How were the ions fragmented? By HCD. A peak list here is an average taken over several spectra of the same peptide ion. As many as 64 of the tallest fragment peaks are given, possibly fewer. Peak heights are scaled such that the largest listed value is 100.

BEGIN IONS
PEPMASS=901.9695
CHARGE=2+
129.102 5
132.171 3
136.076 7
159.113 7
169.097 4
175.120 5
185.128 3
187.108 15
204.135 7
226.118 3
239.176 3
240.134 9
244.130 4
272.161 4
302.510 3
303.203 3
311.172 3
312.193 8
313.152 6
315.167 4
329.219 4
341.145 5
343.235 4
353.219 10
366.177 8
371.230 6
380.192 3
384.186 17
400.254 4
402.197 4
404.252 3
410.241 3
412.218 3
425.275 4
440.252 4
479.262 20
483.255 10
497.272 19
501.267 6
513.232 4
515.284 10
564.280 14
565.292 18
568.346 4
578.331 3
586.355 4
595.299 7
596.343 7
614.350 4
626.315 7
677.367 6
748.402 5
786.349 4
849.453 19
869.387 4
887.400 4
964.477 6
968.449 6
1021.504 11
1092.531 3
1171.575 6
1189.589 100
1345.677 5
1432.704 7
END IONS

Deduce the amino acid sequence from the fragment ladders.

At charge 2+, a precursor m/z of 901.9695 gives a neutral mass of 1801.924 Da.

y ladder, starting at 19.018 for water plus a proton, read from the C-terminus:
y2 204.135: +185.117 = a gap that fits G + K (order open)
y3 303.203: +99.068 = V
y4 404.252: +101.049 = T
y 564.280: +160.028 = a gap that fits C + G (order open)
y 677.367: +113.087 = L/I
y 748.402: +71.035 = A
y 849.453: +101.051 = T
y 964.477: +115.024 = a mass that would fit D
y 1021.504: +57.027 = G
y 1092.531: +71.027 = A
y 1189.589: +97.058 = P
y 1345.677: +156.088 = a gap that fits R, or G + V (order open)
y 1432.704: +87.027 = S
Interval from the last y ion to the full peptide (MH+): 370.23 = a gap (residues unknown)

Reading from the N-terminal end, the b series starts at a proton (1.007):
b2 187.108: +186.101 = a gap that fits S + V (order open)
b4 371.230: +184.122 = a gap that fits A + L/I (order open)
b6 515.284: +144.054 = a gap that fits G + S (order open)
b7 614.350: +99.066 = V

Between the cleavages of b 515.284 and y 1345.677, by the precursor mass: 57.02 = G

Putting the steps together: <186.101><184.122>SGVPAG<115.024>TAL<160.028>TV<185.117>. This is not a full sequence. L is written for L/I.

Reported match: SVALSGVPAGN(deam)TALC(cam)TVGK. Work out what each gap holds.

The gap of 186.101 is SV, calculated 186.100.
The gap of 184.122 is AL, calculated 184.121.
The gap of 115.024 is N(deam), calculated 115.027.
The gap of 160.028 is C(cam), calculated 160.031.
The gap of 185.117 is GK, calculated 185.116.
Whole peptide: calculated 1801.924 Da, measured 1801.924.

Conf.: 0.99
Ion assignments: 129.102 y1-H2O, 159.113 a2, 169.097 b2-H2O, 185.128 int(AL), 187.108 b2, 204.135 y2, 226.118 int(PAG), 240.134 b3-H2O, 244.130 int(SGV), 272.161 int(ALS), 303.203 y3, 341.145 int(PAGN(deam)), 343.235 a4, 353.219 b4-H2O, 371.230 b4, 404.252 y4, 440.252 b5-H2O, 497.272 b6-H2O, 513.232 int(PAGN(deam)TA), 515.284 b6, 564.280 y5, 586.355 a7, 595.299 y12 2+, 596.343 b7-H2O, 614.350 b7, 677.367 y6, 748.402 y7, 849.453 y8, 964.477 y9, 1021.504 y10, 1092.531 y11, 1171.575 y12-H2O, 1189.589 y12, 1345.677 y14, 1432.704 y15